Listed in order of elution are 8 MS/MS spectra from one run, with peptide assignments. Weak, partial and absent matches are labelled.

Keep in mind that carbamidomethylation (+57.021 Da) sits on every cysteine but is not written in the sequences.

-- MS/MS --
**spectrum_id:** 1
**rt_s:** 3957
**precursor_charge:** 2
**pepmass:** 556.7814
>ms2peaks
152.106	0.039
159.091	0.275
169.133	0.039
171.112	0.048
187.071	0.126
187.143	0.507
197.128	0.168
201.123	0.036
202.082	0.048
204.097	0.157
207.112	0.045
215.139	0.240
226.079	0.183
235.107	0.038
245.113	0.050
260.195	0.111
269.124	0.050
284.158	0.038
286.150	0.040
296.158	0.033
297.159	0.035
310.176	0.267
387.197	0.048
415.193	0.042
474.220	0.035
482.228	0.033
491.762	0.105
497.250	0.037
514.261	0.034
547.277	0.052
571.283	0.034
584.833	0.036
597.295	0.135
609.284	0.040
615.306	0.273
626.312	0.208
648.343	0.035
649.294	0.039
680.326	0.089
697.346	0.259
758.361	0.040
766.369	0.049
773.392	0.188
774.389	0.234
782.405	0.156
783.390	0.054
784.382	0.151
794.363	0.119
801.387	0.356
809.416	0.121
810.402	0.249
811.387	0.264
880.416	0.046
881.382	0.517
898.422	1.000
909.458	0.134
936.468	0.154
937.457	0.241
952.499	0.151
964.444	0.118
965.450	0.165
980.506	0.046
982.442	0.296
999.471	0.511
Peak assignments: 310.176 y2 +YK, 286.150 b2 +ER, 415.193 b3 +E, 514.261 b4 +V, 615.306 b5 +T, 801.387 b6 +W, 964.444 b7 +Y, 269.124 b2-NH3, 474.220 b7-NH3 2+, 387.197 a3, 773.392 a6, 159.091 immonium W, 774.389 a6 M+1, 965.450 b7 M+1
Peptide matches: {"EREVTWYK as its M+2 isotope": "90%"}

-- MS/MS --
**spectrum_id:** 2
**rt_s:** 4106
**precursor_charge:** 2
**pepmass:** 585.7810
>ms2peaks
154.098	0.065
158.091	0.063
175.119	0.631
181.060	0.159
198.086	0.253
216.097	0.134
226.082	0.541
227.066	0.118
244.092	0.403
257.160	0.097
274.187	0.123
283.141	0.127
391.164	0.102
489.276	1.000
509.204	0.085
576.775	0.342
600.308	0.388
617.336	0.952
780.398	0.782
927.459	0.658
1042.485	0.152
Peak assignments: 175.119 y1 +R, 274.187 y2 +V, 489.276 y4 +SQ, 617.336 y5 +Q, 780.398 y6 +Y, 927.459 y7 +F, 1042.485 y8 +D, 244.092 b2 +QD, 391.164 b3 +F, 158.091 y1-NH3, 257.160 y2-NH3, 600.308 y5-NH3, 226.082 b2-H2O, 227.066 b2-NH3, 216.097 a2, 576.775 prec-H2O 2+
Peptide matches: {"QDFYQSQVR": "99%"}

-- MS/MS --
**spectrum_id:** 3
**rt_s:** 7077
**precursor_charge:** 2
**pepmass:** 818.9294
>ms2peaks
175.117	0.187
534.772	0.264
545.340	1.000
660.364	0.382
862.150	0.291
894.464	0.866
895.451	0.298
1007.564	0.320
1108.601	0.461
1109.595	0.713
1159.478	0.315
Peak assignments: 175.117 y1 +R, 545.340 y5, 660.364 y6 +N[Deamidated], 894.464 y8 +YA, 1007.564 y9 +I, 1108.601 y10 +T
Peptide matches: {"QTAEVTIYAN[Deamidated]GTVIR": "90%"}

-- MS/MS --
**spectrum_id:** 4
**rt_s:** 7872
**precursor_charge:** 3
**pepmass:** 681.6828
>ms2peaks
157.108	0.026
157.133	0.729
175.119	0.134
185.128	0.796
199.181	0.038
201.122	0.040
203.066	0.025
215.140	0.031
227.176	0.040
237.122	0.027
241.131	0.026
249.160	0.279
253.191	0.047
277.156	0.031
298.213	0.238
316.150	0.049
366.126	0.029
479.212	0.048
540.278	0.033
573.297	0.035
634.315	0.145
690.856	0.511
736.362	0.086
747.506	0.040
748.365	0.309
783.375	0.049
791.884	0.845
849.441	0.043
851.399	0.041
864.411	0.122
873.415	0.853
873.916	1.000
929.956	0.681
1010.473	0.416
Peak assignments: -
Peptide matches: unidentified

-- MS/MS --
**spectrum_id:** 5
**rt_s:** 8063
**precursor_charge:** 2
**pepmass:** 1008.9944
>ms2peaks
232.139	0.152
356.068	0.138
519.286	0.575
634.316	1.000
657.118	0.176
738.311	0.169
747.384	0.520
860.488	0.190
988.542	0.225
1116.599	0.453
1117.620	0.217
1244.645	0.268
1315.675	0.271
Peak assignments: 232.139 y2 +GR, 519.286 y5 +SSI, 634.316 y6 +D, 860.488 y8 +LI, 988.542 y9 +Q, 1116.599 y10 +Q, 1244.645 y11 +Q, 1315.675 y12 +A
Peptide matches: {"ETLDENAQQQLIDSSIGR": "90%"}

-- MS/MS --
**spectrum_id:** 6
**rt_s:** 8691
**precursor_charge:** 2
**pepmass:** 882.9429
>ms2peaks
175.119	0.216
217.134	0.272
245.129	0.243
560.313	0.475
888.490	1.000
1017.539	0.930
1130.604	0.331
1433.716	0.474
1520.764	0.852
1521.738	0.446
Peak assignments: -
Peptide matches: none found

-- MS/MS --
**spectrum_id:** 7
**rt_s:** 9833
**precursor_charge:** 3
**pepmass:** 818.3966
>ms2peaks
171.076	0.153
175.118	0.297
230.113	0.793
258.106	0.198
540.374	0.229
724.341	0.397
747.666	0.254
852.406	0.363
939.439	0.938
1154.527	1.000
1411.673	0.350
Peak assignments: -
Peptide matches: none found

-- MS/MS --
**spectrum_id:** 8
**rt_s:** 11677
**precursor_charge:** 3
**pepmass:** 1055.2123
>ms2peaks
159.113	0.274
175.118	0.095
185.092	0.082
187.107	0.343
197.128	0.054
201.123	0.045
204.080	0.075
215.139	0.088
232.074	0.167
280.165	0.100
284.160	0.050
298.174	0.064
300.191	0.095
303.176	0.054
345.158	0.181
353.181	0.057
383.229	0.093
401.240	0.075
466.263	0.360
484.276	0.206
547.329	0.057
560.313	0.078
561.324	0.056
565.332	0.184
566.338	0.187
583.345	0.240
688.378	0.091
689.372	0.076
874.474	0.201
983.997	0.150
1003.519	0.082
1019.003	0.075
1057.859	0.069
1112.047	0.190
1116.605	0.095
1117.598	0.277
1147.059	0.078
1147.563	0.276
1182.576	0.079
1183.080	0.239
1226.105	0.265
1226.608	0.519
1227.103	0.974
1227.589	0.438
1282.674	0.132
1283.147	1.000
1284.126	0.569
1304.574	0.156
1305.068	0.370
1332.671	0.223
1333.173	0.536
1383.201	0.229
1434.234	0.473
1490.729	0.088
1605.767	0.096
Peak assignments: -
Peptide matches: no peptide assigned

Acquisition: Conditions of this sample: organism: Trichodesmium; material: colonies of mixed morphology; setting: open ocean surface, subtropical Atlantic; extract: SDS protein extract, tryptic digest. Proteins were digested with trypsin. For these measurements the instrument was Q Exactive HF.